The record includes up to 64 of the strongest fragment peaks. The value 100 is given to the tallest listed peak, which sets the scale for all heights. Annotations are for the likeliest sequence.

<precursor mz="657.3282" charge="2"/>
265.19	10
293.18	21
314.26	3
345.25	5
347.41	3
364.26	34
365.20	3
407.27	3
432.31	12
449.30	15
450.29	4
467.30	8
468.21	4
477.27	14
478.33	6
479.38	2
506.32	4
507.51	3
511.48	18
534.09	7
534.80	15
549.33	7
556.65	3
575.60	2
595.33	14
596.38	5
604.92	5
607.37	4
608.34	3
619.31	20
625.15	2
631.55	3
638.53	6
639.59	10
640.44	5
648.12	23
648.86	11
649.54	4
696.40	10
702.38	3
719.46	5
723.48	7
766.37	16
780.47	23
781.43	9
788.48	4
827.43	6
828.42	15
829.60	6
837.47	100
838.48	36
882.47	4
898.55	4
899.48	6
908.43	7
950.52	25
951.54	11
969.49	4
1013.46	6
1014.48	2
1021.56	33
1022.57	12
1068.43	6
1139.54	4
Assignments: 837.47: y8 | 838.48: y8 13C | 364.26: b3 | 1021.56: y10 | 950.52: y9 | 780.47: y7 | 648.12: parent-H2O^2+ | 293.18: b2 | 511.48: y10^2+ | 449.30: a4 | 595.33: y5 | 477.27: b4 | 1022.57: y10 13C | 432.31: y4 | 951.54: y9 13C | 265.19: a2 | 781.43: y7 13C | 723.48: y6 | 478.33: b4 13C | 719.46: b7 | 345.25: y3 | 596.38: y5 13C | 882.47: b8 | 969.49: b9 | 1139.54: b11 | 506.32: a5 | 365.20: b3 13C | 702.38: b7-NH3
ID: YEALGGQYSGLR [almost certain]
Molecular formula: C58H88N16O19 | Bond coverage: 9 of 11 | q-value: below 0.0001 | Measured neutral mass: 1312.642 Da

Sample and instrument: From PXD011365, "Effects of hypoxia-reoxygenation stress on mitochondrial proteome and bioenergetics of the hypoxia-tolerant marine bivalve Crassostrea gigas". Species sampled: Magallana gigas. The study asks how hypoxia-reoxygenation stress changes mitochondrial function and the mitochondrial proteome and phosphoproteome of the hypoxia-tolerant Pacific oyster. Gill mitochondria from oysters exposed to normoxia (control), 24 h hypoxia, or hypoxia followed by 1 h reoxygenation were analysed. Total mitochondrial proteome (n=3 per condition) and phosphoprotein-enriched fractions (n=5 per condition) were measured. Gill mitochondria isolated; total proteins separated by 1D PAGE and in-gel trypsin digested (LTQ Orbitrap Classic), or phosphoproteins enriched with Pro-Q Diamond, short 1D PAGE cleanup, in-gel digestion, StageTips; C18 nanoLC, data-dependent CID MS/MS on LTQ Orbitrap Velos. Sample details: material: gill mitochondria; extract: phosphoprotein-enriched mitochondrial proteins. Digestion was done with trypsin. Low-resolution MS/MS; allow 0.5 m/z on fragment masses.